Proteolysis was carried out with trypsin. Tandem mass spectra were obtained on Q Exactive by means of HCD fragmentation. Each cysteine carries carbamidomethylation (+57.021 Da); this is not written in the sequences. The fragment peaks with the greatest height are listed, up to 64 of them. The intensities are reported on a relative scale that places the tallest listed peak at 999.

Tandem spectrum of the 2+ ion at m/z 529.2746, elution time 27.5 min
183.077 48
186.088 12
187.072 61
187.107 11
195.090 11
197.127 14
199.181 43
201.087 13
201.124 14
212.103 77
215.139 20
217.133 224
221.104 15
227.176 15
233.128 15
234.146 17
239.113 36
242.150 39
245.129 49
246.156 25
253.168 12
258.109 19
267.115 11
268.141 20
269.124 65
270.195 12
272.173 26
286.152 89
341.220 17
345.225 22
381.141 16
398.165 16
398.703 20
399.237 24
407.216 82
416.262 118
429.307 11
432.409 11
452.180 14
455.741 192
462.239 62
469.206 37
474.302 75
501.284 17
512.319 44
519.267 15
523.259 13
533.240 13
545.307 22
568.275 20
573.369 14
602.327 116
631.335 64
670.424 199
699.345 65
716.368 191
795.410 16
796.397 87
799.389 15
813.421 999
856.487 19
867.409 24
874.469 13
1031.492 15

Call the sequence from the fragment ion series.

In neutral form, the 2+ precursor at m/z 529.2746 has a mass of 1056.535 Da.

Here is the y series, read from the C-terminus and starting from water plus a proton (19.018):
y2 246.156: +227.138 = possibly A + R, or L/I + N, or Q + V (order not shown)
y3 345.225: +99.069 = V
y4 416.262: +71.037 = A
y5 545.307: +129.045 = E
y6 602.327: +57.020 = G
y7 716.368: +114.041 = N
y8 813.421: +97.053 = P
The gap from the last y ion to the whole peptide (MH+) is 244.12, which corresponds to possibly F + P, or L/I + M (order not shown)

What the steps support is {244.12}PNGEAV{227.138}; they leave the rest open.

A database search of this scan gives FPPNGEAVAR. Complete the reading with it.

FP weighs 244.121, for the gap of 244.12.
AR weighs 227.138, for the gap of 227.138.
Total: 1056.535 Da calculated, 1056.535 Da from the precursor.

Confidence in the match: very high
Marked peaks:
y8: 813.42
a2: 217.13
y9++: 455.74
y7: 716.37
y4: 416.26
y6: 602.33
y8-NH3: 796.40
y8++: 407.22
internal-PN: 212.10
internal-PNG: 269.12
y7-NH3: 699.35
internal-GE: 187.07
b2: 245.13
internal-AVA: 242.15
internal-PNGEA: 469.21
y2: 246.16
y4-NH3: 399.24
y5: 545.31
y3: 345.23
internal-PNGEAV: 568.28
y8-NH3++: 398.70
internal-PNGE: 398.17
y8-H2O: 795.41
Probable co-eluting peptide: EAGEPVTVVR (2+, m/z 528.79): b2 201.09, b3 258.11, y4 474.30, y5 573.37, y6 670.42, y8 856.49